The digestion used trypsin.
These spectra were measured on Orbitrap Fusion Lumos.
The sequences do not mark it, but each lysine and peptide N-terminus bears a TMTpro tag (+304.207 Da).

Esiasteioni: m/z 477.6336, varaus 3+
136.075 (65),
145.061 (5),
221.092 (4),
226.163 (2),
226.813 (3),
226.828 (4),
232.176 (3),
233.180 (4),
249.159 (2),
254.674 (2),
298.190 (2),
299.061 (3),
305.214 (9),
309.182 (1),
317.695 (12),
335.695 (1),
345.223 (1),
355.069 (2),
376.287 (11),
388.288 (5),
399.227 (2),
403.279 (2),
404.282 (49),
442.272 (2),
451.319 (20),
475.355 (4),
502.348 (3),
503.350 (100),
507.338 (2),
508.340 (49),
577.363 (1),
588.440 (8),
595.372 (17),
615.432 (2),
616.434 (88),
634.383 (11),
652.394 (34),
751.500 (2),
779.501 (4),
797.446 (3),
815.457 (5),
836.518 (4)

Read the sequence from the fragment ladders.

The precursor appears at m/z 477.6336 with charge 3+; its neutral mass is 1429.879 Da.

Series: y; read from: C-terminus; start: water plus a proton (19.018):
y1 451.319: +432.301 = K(+304.21)
y2 508.340: +57.021 = G
y3 595.372: +87.032 = S
y4 652.394: +57.022 = G
y5 815.457: +163.063 = Y
The whole peptide (MH+) lies 615.43 above the last y ion, matching an open gap

b fragments, read from the N-terminus, starting with one proton (1.007):
b1 404.282: +403.275 = V with the terminal +304.21
b2 503.350: +99.068 = V
b3 616.434: +113.084 = L/I
b4 779.501: +163.067 = Y
b5 836.518: +57.017 = G
Mass difference, last b ion to MH+ minus H2O: 576.36 = an open gap

The matched peptide is VVLYGSGK, calculated mass 1429.879 Da. Telling L from I takes more than these masses.

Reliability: very high, 99%
Fragment assignments: 136.075 (imm Y), 145.061 (int(GS)), 221.092 (int(YG)), 226.163 (y1^2+), 254.674 (y2^2+), 298.190 (y3^2+), 305.214 (intact tag), 317.695 (y4-18^2+), 376.287 (a1), 399.227 (y5-18^2+), 404.282 (b1), 451.319 (y1), 475.355 (a2), 503.350 (b2), 508.340 (y2), 577.363 (y3-18), 588.440 (a3), 595.372 (y3), 616.434 (b3), 634.383 (y4-18), 652.394 (y4), 751.500 (a4), 779.501 (b4), 797.446 (y5-18), 815.457 (y5), 836.518 (b5)